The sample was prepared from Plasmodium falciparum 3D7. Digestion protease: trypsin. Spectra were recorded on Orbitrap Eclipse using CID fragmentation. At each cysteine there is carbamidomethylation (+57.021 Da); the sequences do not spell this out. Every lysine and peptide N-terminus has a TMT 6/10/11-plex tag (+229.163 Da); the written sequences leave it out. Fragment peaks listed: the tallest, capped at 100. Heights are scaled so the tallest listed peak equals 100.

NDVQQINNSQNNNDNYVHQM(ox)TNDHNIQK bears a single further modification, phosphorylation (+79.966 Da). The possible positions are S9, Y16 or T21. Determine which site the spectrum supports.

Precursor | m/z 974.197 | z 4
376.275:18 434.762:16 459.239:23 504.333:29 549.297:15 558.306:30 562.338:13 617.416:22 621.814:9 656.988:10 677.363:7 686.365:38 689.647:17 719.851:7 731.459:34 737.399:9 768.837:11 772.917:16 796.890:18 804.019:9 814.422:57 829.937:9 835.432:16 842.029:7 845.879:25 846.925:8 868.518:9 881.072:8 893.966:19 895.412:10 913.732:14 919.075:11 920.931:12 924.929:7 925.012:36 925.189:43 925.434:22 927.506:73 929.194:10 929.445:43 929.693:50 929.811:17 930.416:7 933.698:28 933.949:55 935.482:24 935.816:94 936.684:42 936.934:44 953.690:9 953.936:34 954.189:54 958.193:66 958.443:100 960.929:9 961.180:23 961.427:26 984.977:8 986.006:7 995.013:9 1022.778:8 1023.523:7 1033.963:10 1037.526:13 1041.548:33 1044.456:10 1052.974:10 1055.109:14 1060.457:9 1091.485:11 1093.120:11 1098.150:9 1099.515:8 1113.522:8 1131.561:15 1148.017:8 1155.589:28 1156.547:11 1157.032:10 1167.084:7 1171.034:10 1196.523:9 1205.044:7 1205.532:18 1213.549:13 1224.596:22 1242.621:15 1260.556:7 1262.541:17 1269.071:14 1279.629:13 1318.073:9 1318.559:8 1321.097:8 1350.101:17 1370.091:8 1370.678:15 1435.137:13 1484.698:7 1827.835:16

The site is T21, and the peptide is written NDVQQINNSQNNNDNYVHQM(ox)T(ph)NDHNIQK. Compatible with y11(2+) at 845.879, y12(2+) at 895.412 and b18(2+) at 1171.034: T21. Not compatible: Y16. The observation of y14(3+) at 689.647, y11(2+) at 845.879 and y17(2+) at 1205.532 is consistent with T21 and inconsistent with S9.

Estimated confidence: 0.99
Explained peaks:
| m/z | ion |
|---|---|
| 958.44 | precursor-64(4+) iso1 |
| 927.51 | b6 |
| 958.19 | precursor-64(4+) |
| 814.42 | b5 |
| 686.37 | b4 |
| 731.46 | y4 |
| 1041.55 | b7 |
| 558.31 | b3 |
| 504.33 | y2 |
| 1155.59 | b8 |
| 845.88 | y11(2+) |
| 459.24 | b2 |
| 617.42 | y3 |
| 796.89 | y11-98(2+) |
| 376.28 | y1 |
| 1205.53 | y17(2+) |
| 1350.10 | b21-98(2+) |
| 689.65 | y14(3+) |
| 1262.54 | y18(2+) |
| 1827.84 | b14 |
| 434.76 | y5(2+) |
| 1242.62 | b9 |
| 549.30 | y7(2+) |
| 1370.68 | b10 |
| 913.73 | y20(3+) |
| 1055.11 | b24(3+) |
| 1435.14 | y22-98(2+) |
| 1213.55 | y18-98(2+) |
| 1091.49 | y15(2+) |
| 1093.12 | b25(3+) |
| 768.84 | y10-17(2+) |
| 1171.03 | b18(2+) |
| 895.41 | y12(2+) |
| 1033.96 | y14(2+) |
| 1196.52 | y17-18(2+) |
| 868.52 | y5 |
| 804.02 | y17(3+) |
| 1321.10 | y20-98(2+) |
| 1099.52 | y16-98(2+) |
| 984.98 | y14-98(2+) |
| 1370.09 | y20(2+) |
| 842.03 | y18(3+) |